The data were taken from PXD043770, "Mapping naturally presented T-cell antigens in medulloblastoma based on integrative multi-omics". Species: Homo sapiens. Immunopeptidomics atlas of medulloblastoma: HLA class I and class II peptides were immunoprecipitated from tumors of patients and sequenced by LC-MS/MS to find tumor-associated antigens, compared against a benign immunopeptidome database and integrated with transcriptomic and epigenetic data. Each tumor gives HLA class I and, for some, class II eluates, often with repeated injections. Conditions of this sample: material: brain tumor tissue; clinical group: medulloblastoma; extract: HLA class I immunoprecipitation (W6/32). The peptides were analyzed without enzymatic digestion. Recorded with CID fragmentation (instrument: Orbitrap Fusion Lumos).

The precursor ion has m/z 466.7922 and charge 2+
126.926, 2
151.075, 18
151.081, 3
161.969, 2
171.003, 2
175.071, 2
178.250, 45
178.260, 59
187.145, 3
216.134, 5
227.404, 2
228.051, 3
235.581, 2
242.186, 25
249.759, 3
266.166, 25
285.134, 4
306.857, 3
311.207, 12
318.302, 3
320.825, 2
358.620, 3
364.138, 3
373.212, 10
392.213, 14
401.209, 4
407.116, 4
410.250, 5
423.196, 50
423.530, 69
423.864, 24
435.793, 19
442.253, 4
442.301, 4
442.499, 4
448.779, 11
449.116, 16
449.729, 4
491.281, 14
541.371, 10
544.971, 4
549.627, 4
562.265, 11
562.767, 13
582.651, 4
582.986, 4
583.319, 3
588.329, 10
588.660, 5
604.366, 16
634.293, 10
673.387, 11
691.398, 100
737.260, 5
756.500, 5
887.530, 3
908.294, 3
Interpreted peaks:
y(4)	392.21
y(5)	491.28
y(6)	604.37
y(7)	691.40
y(8) 2+	410.25
b(2)	242.19
b(4)	442.30
b(5)	541.37
b(7)	756.50
y(7)-H2O	673.39
b(3)-H2O	311.21
Possible peptides:
#1 LKSLVSKGT [weak]
#2 IKSLVSKGT [weak]
Observed mass: 931.570 Da